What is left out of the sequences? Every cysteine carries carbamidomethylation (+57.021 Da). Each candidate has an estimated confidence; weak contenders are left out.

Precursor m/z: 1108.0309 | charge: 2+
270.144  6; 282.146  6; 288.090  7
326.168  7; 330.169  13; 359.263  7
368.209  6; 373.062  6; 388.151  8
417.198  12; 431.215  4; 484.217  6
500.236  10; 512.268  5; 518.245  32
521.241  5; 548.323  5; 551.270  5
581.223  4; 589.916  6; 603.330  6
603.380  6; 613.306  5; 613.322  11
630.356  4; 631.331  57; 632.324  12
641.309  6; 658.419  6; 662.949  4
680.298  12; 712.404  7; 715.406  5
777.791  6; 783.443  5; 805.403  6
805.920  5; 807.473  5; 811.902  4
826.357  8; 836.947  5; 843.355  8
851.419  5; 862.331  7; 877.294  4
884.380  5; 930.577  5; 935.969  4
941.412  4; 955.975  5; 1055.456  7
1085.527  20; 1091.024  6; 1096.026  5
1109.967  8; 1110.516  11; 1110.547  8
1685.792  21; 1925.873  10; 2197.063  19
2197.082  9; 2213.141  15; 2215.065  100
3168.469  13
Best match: LSSELTPQQFQLYENFDR 90%
Modified residues: none; Chemical formula: C99H147N25O33; Monoisotopic mass: 2214.0593 Da; Share of listed intensity explained: 37%; Backbone bonds with an ion: 5 of 17; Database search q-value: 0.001; Order not fixed by the main ion series: L1-E4, P7-L12, E14-R18
Explained peaks:
  680.298 y5
  843.355 y6
  1685.792 y13
  417.198 b4
  631.331 b6
  270.144 b3-18
  512.268 b5-18
  613.322 b6-18
  603.330 a6
  2215.065 prec
  431.215 int. SELT

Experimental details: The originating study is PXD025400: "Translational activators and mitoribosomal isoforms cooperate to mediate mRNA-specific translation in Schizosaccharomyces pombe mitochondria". The sample derives from Schizosaccharomyces pombe 927. Anti-cMyc immunoprecipitation from mitochondria (Mg2+), short SDS-PAGE migration, Coomassie staining, in-gel trypsin digestion; nanoElute C18 Aurora column 100 min gradient, timsTOF Pro PASEF DDA, m/z 100-1700. Conditions of this sample: material: mitochondria; extract: anti-cMyc immunoprecipitate. enzyme=trypsin. Acquisition was done on timsTOF Pro.